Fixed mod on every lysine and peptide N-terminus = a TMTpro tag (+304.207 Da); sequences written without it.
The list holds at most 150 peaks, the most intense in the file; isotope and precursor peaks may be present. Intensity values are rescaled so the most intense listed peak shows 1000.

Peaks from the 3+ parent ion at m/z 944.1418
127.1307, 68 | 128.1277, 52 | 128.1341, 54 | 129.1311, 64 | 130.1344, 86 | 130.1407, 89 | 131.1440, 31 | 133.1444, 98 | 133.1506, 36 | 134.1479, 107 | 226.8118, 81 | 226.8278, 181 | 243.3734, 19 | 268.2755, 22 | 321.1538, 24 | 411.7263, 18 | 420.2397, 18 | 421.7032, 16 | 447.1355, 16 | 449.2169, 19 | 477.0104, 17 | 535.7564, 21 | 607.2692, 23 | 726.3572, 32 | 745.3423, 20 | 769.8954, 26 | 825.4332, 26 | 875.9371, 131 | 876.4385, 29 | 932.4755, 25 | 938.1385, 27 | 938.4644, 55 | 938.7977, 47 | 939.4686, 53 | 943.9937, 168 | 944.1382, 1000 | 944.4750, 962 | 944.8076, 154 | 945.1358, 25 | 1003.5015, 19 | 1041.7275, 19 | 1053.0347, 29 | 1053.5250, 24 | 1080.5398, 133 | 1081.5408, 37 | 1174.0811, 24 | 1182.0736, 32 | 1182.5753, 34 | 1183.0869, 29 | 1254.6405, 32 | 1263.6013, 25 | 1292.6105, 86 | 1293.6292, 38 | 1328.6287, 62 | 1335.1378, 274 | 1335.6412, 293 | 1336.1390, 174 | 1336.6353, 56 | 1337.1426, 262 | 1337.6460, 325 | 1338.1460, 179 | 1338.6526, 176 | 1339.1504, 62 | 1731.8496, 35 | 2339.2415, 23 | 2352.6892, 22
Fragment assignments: 127.1307 tag reporter | 128.1277 tag reporter | 128.1341 tag reporter | 129.1311 tag reporter | 130.1344 tag reporter | 130.1407 tag reporter | 131.1440 tag reporter | 133.1444 tag reporter | 133.1506 tag reporter | 134.1479 tag reporter | 321.1538 y2-17 | 449.2169 y3-17 | 726.3572 b3 | 769.8954 b10(2+) | 825.4332 b4 | 875.9371 b12(2+) | 876.4385 b12(2+) M+1 | 932.4755 b13(2+) | 938.1385 p-18(3+) | 938.4644 p-17(3+) | 938.7977 p-17(3+) M+1 | 944.1382 p(3+) | 944.4750 p(3+) M+1 | 944.8076 p(3+) M+2 | 945.1358 p(3+) M+3 | 1003.5015 y17(2+) | 1053.0347 y18(2+) | 1080.5398 y9 | 1081.5408 y9 M+1 | 1174.0811 b18-18(2+) | 1182.0736 y20(2+) | 1182.5753 y20(2+) M+1 | 1183.0869 y20(2+) M+2 | 1254.6405 b8 | 1292.6105 y11 | 1328.6287 b20(2+)
Sequences that fit:
#1 YEEVNMALQRPDIASNQTQYR, 90%
Formula: C115[13C]7H193N33[15N]2O40S | Theoretical neutral mass: 2829.4040 Da | Intensity explained: 59% | Source protein: Peptide chain release factor 1 (prfA, Q6MRK9) | Position in protein: 12-32 | Species: Bdellovibrio bacteriovorus | Neutral mass: 2829.404 Da

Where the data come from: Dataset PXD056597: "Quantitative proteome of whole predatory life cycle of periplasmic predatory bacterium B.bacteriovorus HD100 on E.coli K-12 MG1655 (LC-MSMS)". Taxonomy: Bdellovibrio bacteriovorus HD100. Experimental condition: strain: HD100 and K-12 MG1655; material: cell pellet; genotype: wild type; medium: Ca/HEPES buffer. enzyme=trypsin. The data come from Orbitrap Fusion Lumos.